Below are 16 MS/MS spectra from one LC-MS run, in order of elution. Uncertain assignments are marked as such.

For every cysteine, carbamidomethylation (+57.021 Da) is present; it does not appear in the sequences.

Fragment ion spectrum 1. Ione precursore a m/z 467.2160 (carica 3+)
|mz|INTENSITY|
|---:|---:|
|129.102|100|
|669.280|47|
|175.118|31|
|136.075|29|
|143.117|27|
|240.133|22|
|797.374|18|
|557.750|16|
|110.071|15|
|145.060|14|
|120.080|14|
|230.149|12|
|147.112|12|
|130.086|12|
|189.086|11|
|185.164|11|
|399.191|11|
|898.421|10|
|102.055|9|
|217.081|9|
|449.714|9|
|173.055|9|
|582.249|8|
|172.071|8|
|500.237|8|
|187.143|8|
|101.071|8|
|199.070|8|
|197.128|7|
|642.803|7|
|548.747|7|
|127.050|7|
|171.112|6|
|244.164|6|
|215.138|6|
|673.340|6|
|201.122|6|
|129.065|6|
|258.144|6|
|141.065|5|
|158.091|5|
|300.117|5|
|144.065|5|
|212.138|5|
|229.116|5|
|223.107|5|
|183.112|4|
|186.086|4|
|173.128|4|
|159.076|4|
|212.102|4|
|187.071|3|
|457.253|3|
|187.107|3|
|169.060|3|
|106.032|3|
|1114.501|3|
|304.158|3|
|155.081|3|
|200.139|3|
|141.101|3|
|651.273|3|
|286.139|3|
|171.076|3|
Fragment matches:
- y1 +K, 147.112
- y3 +DH, 399.191
- y8 2+, 500.237
- y9 +D, 1114.501
- y9 2+, 557.750
- y11 2+ +IG, 642.803
- b2 +DI, 229.116
- b3 +G, 286.139
- y1-H2O, 129.102
- y1-NH3, 130.086
- y9-H2O 2+, 548.747
- a2, 201.122
- a3, 258.144
- immonium H, 110.071
- immonium Y, 136.075
Putative peptide: DIGDYHRSGDHK
Reliability: 80%
Observed mass: 1398.626 Da

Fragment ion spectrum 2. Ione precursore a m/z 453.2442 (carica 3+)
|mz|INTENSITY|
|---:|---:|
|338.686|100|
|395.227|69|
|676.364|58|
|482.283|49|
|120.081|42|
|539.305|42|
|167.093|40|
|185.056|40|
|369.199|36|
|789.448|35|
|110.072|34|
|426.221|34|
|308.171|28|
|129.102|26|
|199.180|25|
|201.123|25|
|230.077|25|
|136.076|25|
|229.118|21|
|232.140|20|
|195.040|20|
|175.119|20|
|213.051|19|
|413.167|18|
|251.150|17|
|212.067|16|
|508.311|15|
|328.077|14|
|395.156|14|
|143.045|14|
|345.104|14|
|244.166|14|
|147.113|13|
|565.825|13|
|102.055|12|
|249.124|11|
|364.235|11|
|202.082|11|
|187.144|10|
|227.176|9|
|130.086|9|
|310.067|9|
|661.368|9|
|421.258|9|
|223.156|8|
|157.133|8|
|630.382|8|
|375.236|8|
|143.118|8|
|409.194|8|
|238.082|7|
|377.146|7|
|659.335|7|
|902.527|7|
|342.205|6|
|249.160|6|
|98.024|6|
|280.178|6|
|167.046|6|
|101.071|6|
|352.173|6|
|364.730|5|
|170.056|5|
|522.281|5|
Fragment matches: no assignments
Putative peptide: no peptide assigned
Observed mass: 1356.711 Da

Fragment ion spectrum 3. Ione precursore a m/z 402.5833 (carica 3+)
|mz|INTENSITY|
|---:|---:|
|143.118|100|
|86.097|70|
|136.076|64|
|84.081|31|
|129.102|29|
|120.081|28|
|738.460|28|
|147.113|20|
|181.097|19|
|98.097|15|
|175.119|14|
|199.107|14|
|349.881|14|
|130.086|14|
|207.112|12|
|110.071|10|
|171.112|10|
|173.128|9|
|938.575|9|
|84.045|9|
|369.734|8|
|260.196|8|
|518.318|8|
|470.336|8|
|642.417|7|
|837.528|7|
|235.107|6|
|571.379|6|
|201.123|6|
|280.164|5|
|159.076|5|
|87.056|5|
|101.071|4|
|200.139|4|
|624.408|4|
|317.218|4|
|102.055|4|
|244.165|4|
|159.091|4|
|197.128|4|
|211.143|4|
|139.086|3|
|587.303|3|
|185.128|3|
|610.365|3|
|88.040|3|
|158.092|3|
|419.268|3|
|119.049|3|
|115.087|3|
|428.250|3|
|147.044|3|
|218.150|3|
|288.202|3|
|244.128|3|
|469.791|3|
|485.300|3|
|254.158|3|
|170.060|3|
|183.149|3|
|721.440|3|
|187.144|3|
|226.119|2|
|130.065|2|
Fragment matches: no assignments
Putative peptide: unknown
Observed mass: 1204.728 Da

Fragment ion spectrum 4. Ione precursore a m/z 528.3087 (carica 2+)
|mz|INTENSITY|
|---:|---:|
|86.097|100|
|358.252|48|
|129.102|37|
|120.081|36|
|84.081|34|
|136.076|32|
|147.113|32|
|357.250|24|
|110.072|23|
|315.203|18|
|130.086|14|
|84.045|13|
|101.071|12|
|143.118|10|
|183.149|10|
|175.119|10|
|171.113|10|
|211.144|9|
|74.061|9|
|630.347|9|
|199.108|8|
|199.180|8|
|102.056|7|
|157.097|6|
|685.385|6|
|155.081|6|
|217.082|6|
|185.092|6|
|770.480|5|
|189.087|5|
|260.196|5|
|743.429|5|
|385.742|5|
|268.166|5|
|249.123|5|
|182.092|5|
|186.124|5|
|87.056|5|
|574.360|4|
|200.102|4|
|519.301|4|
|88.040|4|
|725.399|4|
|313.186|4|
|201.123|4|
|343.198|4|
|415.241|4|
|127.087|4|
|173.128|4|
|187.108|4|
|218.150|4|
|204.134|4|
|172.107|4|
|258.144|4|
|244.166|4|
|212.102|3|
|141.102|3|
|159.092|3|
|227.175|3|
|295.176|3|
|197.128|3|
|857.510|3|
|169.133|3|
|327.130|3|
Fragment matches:
- y1 +K, 147.113
- y2 +A, 218.150
- y3 +P, 315.203
- y6 +SVE, 630.347
- y7 +L, 743.429
- b2 +QA, 200.102
- b3 +L, 313.186
- y1-H2O, 129.102
- y1-NH3, 130.086
- y2-NH3, 201.123
- b2-H2O, 182.092
- b3-H2O, 295.176
- a1, 101.071
- a2, 172.107
- precursor-H2O 2+, 519.301
- immonium E-H2O, 84.045
- immonium K-NH3, 84.081
- immonium L/I, 86.097
- immonium E, 102.056
Putative peptide: QALLSVEPAK
Reliability: 85%
Bond coverage: 6 of 9 | Observed mass: 1054.603 Da | Order taken from the database: Q1-A2, S5-E7

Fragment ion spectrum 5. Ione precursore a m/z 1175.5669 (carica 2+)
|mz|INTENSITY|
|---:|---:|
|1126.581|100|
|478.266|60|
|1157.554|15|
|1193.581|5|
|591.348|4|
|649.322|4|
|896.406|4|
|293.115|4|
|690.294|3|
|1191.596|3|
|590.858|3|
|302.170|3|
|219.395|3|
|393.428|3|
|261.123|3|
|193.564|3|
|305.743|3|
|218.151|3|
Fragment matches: no assignments
Putative peptide: not identified
Observed mass: 2349.119 Da

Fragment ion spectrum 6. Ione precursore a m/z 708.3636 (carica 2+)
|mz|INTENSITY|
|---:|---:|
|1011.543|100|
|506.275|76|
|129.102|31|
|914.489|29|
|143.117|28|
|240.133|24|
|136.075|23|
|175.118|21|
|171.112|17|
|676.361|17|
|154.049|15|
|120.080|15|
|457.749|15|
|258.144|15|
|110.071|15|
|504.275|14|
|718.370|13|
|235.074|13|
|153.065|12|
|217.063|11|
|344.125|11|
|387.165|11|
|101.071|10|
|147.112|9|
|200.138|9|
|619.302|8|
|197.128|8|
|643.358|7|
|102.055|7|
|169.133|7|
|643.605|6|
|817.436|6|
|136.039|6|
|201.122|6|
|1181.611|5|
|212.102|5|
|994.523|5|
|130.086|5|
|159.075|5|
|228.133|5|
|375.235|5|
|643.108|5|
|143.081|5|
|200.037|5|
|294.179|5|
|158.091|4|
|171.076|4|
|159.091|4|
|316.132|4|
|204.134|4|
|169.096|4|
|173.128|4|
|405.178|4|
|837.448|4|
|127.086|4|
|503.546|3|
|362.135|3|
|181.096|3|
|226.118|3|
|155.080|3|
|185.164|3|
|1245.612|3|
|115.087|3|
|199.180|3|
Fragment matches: no assignments
Putative peptide: no peptide assigned
Observed mass: 1414.713 Da

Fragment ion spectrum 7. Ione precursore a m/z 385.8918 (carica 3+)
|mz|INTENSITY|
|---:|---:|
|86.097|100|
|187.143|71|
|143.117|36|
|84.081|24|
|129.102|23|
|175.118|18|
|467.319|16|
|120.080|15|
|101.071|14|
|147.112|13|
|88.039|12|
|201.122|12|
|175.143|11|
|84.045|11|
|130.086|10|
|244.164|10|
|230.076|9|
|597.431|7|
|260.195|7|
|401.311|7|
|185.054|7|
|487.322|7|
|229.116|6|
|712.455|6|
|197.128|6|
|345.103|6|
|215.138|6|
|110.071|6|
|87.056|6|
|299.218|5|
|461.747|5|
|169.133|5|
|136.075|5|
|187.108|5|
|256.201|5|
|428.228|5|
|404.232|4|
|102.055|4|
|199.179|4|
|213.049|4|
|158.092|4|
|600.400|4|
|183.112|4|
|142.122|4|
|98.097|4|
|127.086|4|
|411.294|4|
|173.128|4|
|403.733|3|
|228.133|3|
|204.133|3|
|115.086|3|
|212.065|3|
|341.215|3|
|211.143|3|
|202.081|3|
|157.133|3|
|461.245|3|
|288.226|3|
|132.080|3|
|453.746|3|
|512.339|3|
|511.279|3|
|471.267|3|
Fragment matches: no assignments
Putative peptide: none found
Observed mass: 1154.654 Da

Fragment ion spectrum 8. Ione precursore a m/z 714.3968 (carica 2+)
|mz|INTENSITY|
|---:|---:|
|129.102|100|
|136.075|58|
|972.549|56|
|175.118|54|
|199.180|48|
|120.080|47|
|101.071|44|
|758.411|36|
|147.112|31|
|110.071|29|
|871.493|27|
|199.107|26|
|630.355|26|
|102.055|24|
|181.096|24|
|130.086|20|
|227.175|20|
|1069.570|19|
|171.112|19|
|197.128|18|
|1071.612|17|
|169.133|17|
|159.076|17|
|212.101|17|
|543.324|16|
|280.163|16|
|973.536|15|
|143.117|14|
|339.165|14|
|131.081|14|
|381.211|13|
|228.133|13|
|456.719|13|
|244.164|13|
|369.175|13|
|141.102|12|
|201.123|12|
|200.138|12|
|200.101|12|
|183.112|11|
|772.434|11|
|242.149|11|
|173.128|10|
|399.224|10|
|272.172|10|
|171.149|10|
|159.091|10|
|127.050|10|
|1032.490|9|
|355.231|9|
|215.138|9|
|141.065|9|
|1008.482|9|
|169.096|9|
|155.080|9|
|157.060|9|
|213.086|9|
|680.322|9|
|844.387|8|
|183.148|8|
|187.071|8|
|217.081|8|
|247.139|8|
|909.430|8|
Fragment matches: no assignments
Putative peptide: unassigned
Observed mass: 1426.779 Da

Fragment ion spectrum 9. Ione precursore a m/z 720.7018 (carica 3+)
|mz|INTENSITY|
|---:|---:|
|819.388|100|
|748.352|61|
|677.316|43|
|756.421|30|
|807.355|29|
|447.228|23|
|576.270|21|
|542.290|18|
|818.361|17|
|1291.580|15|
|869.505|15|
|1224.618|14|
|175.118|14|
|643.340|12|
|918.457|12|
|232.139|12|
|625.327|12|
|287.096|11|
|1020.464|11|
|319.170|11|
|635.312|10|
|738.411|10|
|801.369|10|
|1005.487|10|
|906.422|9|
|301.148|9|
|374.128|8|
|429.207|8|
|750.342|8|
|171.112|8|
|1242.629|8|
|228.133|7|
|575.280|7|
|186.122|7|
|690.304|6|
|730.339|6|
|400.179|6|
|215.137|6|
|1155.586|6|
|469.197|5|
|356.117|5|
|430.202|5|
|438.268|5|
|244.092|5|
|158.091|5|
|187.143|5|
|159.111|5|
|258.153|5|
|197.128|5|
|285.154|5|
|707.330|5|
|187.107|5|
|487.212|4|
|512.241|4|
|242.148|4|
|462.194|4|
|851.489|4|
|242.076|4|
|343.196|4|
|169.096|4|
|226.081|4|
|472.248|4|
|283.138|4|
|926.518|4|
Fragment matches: no assignments
Putative peptide: unassigned
Observed mass: 2159.084 Da

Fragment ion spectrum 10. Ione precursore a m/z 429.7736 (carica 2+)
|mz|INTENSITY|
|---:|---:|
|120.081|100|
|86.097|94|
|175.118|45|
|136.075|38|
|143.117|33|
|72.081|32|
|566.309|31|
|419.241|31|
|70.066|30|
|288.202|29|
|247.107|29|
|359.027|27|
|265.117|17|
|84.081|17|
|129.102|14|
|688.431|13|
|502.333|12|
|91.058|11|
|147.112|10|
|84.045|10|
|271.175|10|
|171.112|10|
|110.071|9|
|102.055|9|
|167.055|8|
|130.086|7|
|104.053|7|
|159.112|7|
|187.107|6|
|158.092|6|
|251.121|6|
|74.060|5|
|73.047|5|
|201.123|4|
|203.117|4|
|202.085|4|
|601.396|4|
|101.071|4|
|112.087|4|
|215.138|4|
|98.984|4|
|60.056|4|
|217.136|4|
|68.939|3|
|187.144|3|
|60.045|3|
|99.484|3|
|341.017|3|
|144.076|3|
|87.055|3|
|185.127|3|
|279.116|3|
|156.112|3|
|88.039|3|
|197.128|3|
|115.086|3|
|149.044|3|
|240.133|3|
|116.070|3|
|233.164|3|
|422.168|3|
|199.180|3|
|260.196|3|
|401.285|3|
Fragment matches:
- y1 +R, 175.118
- y2 +L, 288.202
- y3 +L, 401.285
- y4 +T, 502.333
- y5 +V, 601.396
- y6 +S, 688.431
- b2 +GL, 171.112
- y1-NH3, 158.092
- y2-NH3, 271.175
- b3-H2O, 240.133
- a2, 143.117
- immonium S, 60.045
- immonium V, 72.081
- immonium T, 74.060
- immonium L/I, 86.097
- immonium R-NH3, 112.087
Putative peptide: GLSVTLLR
Reliability: 95%
Bond coverage: 6 of 7 | Observed mass: 857.533 Da | Order taken from the database: G1-L2

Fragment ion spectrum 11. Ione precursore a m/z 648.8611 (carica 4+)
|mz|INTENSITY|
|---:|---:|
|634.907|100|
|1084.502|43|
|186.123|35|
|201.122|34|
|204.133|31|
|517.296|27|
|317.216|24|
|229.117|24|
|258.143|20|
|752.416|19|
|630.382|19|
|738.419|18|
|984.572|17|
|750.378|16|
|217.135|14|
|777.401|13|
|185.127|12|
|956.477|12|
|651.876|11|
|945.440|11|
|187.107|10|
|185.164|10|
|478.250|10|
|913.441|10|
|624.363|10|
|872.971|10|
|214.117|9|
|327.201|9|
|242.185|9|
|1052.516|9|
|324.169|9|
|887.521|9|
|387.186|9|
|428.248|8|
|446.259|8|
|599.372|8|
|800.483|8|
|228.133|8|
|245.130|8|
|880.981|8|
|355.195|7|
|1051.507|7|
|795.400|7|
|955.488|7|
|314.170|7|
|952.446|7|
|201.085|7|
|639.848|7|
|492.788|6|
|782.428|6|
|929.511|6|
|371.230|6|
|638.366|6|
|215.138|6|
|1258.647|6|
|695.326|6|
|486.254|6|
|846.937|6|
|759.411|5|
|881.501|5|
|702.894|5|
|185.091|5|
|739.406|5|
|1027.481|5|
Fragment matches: no assignments
Putative peptide: no confident match
Observed mass: 2591.415 Da

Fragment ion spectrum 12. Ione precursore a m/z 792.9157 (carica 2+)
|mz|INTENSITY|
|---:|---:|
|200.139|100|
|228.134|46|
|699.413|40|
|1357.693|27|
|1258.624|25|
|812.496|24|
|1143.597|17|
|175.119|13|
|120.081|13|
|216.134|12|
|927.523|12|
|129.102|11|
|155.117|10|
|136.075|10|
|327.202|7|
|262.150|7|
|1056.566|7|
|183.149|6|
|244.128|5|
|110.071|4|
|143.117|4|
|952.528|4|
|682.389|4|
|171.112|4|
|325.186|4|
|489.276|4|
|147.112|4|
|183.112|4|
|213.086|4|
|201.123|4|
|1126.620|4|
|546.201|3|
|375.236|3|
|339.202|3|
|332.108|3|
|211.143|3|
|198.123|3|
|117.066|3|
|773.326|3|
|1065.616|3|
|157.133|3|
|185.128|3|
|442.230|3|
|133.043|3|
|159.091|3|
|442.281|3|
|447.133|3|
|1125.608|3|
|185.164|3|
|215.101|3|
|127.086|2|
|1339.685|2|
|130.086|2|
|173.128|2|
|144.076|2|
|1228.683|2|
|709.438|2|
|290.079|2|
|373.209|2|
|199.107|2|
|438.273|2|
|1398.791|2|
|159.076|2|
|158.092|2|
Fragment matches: no assignments
Putative peptide: not identified
Observed mass: 1583.817 Da

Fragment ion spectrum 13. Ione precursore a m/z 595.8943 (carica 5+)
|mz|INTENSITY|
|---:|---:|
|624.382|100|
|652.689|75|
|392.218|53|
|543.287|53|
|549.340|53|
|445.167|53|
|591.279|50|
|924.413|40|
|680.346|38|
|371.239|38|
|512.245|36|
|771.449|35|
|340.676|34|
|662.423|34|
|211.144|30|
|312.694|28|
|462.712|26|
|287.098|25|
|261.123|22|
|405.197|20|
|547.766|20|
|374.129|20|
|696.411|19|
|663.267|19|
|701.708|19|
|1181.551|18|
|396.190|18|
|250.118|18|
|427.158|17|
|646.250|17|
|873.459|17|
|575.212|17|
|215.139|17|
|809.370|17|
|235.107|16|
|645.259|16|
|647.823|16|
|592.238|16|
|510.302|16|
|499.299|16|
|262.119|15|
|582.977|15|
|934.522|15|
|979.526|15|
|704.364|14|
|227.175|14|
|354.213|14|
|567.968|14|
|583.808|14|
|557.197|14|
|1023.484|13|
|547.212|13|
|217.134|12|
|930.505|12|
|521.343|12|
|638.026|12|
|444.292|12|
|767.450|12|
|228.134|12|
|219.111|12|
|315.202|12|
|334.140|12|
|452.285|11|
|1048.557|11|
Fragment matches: no assignments
Putative peptide: unassigned
Observed mass: 2974.435 Da

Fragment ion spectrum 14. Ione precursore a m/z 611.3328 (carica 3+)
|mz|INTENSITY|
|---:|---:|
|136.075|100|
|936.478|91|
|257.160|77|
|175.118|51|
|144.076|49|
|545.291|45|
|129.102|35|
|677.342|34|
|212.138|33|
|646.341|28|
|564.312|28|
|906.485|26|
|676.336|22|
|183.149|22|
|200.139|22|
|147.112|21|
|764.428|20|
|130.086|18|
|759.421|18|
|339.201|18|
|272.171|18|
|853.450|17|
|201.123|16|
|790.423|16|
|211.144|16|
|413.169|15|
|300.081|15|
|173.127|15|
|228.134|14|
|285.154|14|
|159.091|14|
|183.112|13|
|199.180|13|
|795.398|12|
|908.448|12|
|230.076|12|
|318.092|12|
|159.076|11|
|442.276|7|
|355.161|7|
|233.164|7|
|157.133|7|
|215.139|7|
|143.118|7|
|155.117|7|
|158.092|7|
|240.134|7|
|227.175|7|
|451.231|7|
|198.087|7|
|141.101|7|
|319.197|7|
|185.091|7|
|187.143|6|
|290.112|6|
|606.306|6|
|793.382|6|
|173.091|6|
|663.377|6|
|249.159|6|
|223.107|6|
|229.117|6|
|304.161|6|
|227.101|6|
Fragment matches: no assignments
Putative peptide: unknown
Observed mass: 1830.977 Da

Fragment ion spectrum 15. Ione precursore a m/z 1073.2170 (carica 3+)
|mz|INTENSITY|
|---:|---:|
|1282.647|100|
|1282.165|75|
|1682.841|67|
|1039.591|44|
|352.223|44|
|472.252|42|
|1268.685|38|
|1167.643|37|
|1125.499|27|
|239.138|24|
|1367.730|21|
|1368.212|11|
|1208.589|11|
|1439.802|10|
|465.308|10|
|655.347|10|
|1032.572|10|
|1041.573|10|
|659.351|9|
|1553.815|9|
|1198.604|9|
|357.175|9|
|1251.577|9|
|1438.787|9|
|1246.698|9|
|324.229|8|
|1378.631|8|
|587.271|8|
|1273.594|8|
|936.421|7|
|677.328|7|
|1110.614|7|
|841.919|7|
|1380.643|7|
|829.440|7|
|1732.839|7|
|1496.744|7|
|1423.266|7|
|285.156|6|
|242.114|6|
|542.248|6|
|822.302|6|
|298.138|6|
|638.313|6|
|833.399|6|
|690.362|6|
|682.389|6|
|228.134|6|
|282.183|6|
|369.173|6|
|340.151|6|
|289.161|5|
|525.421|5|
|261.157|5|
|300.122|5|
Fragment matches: no assignments
Putative peptide: no confident match
Observed mass: 3216.629 Da

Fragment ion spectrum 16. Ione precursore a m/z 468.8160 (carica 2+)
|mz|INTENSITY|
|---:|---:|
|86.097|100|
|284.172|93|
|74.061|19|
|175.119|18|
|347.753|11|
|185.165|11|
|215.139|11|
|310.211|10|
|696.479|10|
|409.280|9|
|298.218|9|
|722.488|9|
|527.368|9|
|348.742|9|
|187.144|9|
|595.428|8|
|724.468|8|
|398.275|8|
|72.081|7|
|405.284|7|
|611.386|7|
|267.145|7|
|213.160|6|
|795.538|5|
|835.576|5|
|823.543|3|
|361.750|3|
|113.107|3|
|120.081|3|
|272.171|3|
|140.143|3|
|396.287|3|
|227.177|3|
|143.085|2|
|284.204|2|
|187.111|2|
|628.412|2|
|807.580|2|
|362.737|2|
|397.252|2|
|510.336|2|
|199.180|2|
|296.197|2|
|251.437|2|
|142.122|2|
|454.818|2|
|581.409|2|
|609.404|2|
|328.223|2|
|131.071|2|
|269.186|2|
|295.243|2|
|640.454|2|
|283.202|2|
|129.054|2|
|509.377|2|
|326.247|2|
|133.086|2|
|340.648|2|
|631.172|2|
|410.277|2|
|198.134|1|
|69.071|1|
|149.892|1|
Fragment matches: no assignments
Putative peptide: unidentified
Observed mass: 935.617 Da

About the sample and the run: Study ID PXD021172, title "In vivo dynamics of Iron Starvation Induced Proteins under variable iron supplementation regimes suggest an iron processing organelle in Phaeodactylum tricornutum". Source organism: Phaeodactylum tricornutum. Recorded for this sample: material: cells. Digestion was done with trypsin. Mass spectrometer: Q Exactive Plus.